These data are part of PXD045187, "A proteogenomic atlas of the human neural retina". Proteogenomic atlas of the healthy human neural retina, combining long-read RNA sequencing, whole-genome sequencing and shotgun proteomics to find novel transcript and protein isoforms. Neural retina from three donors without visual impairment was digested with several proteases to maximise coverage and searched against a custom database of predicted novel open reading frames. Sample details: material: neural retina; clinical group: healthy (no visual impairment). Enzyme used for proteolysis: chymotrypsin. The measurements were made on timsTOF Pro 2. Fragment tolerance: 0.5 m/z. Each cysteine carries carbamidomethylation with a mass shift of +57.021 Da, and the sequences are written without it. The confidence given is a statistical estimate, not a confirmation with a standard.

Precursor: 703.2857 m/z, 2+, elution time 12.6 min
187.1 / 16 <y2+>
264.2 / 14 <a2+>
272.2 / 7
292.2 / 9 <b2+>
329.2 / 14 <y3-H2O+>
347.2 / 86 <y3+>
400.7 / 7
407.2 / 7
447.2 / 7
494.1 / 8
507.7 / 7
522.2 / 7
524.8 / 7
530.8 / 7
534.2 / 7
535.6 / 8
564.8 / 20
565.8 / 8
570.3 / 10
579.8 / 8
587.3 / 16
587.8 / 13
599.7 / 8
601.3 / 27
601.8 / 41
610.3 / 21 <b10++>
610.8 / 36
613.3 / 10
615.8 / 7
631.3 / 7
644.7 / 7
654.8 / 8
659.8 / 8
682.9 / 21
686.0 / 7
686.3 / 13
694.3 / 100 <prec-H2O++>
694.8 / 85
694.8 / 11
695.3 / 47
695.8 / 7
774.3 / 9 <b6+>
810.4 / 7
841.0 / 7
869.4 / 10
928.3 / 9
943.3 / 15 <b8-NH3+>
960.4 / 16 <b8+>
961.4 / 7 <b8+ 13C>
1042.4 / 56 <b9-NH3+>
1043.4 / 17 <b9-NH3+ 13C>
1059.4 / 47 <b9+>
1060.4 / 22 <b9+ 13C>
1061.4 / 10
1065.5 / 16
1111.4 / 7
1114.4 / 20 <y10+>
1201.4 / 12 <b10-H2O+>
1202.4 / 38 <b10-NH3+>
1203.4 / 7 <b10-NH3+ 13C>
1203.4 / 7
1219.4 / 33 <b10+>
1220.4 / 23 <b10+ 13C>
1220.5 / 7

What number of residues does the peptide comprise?
Length: 12 residues.

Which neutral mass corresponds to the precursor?
Evaluating 2 × (m/z − 1.00728) gives 1404.557 Da.

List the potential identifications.
QYTDEHGEVCPA (confidence 99%)

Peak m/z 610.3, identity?
m/z 610.3 corresponds to b10++, i.e. the first 10 residues (QYTDEHGEVC), charge 2+.

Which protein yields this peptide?
Peroxiredoxin-2 (PRDX2, P32119), residues 163 to 174.

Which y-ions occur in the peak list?
y2, y3 and y10.

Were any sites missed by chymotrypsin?
1 in total, after Y2.